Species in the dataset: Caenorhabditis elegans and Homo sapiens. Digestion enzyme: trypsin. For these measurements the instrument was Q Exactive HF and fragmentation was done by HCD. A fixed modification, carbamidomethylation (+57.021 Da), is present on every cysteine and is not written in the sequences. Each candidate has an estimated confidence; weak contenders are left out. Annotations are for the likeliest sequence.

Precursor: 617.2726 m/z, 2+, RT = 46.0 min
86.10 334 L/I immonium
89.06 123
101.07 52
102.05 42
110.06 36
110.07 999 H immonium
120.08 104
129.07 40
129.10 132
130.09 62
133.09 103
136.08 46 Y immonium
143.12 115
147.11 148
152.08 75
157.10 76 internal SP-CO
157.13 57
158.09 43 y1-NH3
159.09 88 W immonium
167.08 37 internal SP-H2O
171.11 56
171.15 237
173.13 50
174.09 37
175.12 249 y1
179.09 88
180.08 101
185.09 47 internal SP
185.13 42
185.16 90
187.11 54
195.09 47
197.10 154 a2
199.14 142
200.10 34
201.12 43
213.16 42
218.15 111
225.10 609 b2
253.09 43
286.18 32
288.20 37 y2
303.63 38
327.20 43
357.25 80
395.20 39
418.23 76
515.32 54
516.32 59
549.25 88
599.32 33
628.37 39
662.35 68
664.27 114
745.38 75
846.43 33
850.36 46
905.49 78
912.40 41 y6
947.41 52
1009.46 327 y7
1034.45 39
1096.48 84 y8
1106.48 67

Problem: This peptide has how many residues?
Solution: 9 amino acid residues.

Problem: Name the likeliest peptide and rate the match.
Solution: HSPN[Deamidated]CWYLR (confidence 90%)